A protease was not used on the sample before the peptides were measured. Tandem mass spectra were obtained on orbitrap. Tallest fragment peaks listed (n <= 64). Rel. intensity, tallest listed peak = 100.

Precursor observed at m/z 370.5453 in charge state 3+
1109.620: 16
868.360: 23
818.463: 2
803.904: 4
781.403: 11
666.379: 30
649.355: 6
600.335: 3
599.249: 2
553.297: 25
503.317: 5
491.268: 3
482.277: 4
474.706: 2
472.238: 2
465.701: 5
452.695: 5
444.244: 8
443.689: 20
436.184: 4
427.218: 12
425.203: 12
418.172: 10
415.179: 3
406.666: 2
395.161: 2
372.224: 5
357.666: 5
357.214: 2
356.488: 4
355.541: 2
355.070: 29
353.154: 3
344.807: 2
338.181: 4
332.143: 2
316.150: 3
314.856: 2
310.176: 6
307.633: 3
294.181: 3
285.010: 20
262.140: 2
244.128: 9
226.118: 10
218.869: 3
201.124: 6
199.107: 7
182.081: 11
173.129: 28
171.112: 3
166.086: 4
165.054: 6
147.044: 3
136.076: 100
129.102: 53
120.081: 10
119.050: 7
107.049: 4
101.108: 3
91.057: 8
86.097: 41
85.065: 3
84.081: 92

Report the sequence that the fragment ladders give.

A precursor at m/z 370.5453 with charge 3+ means a neutral mass of 1108.614 Da.

Reading from the C-terminal end, the y series starts at water plus a proton (19.018):
y1 182.081: +163.063 = Y
y2 310.176: +128.095 = K
y3 425.203: +115.027 = D
y4 553.297: +128.094 = K
y5 666.379: +113.082 = L/I
y6 781.403: +115.024 = D
Gap from the last y ion to MH+: 328.22 = a stretch of undetermined residues

What the steps support is [328.22 Da]DLKDKY; they leave the rest open. L is written for L/I.

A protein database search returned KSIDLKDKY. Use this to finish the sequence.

The gap of 328.22 is KSI, calculated 328.211.
Whole peptide: calculated 1108.613 Da, measured 1108.614.

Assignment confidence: 99%
Annotated peaks: 136.076 is Y immonium | 84.081 is K-NH3 immonium | 86.097 is L/I immonium | 666.379 is y5 | 553.297 is y4 | 1109.620 is p | 427.218 is b4-NH3 | 425.203 is y3 | 781.403 is y6 | 182.081 is y1 | 444.244 is b4 | 199.107 is b2-NH3 | 649.355 is y5-NH3 | 310.176 is y2 | 372.224 is int KDK | 316.150 is int SID | 491.268 is y8++ | 101.108 is a1 | 472.238 is int DLKD | 357.214 is int DLK